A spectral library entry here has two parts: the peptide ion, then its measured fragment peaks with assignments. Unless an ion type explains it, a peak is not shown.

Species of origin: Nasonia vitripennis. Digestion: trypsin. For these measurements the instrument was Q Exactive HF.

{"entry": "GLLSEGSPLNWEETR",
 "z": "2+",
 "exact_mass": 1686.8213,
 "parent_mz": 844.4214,
 "mz": [143.118, 159.091, 171.112, 175.119, 276.165, 284.195, 405.204, 522.757, 534.251, 720.327, 807.404, 815.906, 834.361, 835.899, 1044.505, 1113.545, 1131.543, 1188.562, 1317.608, 1404.637],
 "intensity": [27, 9, 21, 41, 16, 17, 9, 8, 9, 17, 6, 9, 26, 7, 100, 7, 25, 77, 31, 36],
 "ann": ["a2", "imm. W", "b2", "y1", "y2", "b3", "y3", "y8++", "y4", "y5", "y14-NH3++", "y14++", "y6", "precursor-NH3++", "y8", "y9-H2O", "y9", "y10", "y11", "y12"]}
Probability: 0.99

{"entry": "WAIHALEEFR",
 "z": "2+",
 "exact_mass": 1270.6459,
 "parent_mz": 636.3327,
 "mz": [102.055, 110.071, 112.087, 120.081, 158.093, 159.091, 175.118, 230.128, 258.121, 322.187, 451.229, 507.769, 580.273, 627.817, 693.360, 764.392, 901.452, 1014.528],
 "intensity": [17, 47, 5, 100, 9, 22, 44, 10, 30, 28, 50, 13, 5, 19, 23, 45, 35, 10],
 "ann": ["imm. E", "imm. H", "imm. R-NH3", "imm. F", "y1-NH3", "imm. W", "y1", "a2", "b2", "y2", "y3", "y8++", "y4", "precursor-NH3++", "y5", "y6", "y7", "y8"]}
Probability: 0.99

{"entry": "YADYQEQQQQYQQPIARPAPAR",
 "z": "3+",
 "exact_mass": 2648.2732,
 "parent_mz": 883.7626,
 "mz": [207.112, 235.107, 240.096, 251.102, 258.106, 279.094, 292.128, 350.133, 368.152, 369.721, 386.163, 474.790, 478.189, 530.300, 538.820, 594.337, 602.845, 684.379, 748.408, 770.289, 812.437, 867.958, 876.466, 898.345, 931.982, 940.494, 996.507, 1005.018, 1060.536, 1069.045, 1150.586, 1199.582, 1208.095],
 "intensity": [33, 25, 3, 13, 7, 8, 16, 59, 2, 6, 3, 34, 3, 2, 21, 3, 17, 35, 37, 8, 54, 14, 63, 4, 23, 65, 17, 100, 21, 58, 23, 13, 42],
 "ann": ["a2", "b2", "int QE-H2O", "int DY-CO", "int QE", "int DY", "int YQ", "b3", "int QEQ-H2O", "y7++", "int QEQ", "y9++", "int ADYQ", "y10-NH3++", "y10++", "y11-NH3++", "y11++", "y12++", "y13++", "b6", "y14++", "y15-NH3++", "y15++", "b7", "y16-NH3++", "y16++", "y17-NH3++", "y17++", "y18-NH3++", "y18++", "y19++", "y20-NH3++", "y20++"]}
Probability: 0.99

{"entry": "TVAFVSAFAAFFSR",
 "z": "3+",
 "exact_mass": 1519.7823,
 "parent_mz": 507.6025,
 "mz": [120.081, 173.128, 175.119, 183.112, 187.107, 191.117, 201.124, 219.112, 235.108, 245.124, 262.151, 272.161, 278.645, 290.148, 318.180, 392.191, 401.221, 409.219, 556.287, 627.324, 658.354, 698.360, 845.429, 916.467, 1003.491],
 "intensity": [100, 42, 11, 2, 2, 18, 17, 16, 3, 4, 8, 3, 2, 3, 3, 2, 2, 24, 33, 41, 3, 22, 11, 3, 10],
 "ann": ["imm. F", "a2", "y1", "b2-H2O", "int VS", "int AF-CO", "b2", "int AF", "int FS", "y2-NH3", "y2", "b3", "y4++", "int AFA", "int VAF", "y3-NH3", "b4-H2O", "y3", "y4", "y5", "b7-H2O", "y6", "y7", "y8", "y9"]}
Probability: 0.99

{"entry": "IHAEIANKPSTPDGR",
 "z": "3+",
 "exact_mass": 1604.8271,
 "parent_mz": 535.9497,
 "mz": [157.096, 173.092, 175.118, 185.092, 185.127, 201.086, 223.154, 226.118, 232.140, 243.144, 251.150, 264.131, 314.171, 322.187, 338.145, 347.167, 365.178, 385.205, 423.235, 429.226, 444.220, 451.229, 486.249, 521.766, 545.268, 564.313, 578.304, 614.292, 632.297, 633.820, 634.319, 635.351, 642.829, 669.833, 678.349, 711.339, 729.351, 749.396, 857.446, 1042.523],
 "intensity": [1, 2, 4, 2, 1, 7, 13, 31, 41, 8, 46, 5, 11, 11, 5, 2, 19, 4, 2, 2, 14, 16, 2, 5, 6, 9, 5, 2, 17, 1, 2, 10, 5, 6, 23, 2, 100, 8, 4, 4],
 "ann": ["int PS-CO", "int AE-CO", "y1", "int PS", "int IA", "int AE", "a2", "b4++", "y2", "int NK", "b2", "y5-H2O++", "int AEI", "b3", "int HAE", "y3", "y7++", "int AEIA", "a4", "y8++", "y4", "b4", "y9++", "y10++", "y5", "b5", "y11++", "y6-H2O", "y6", "y12-H2O++", "y12-NH3++", "b6", "y12++", "y13-NH3++", "y13++", "y7-H2O", "y7", "b7", "y8", "y10"]}
Probability: 0.99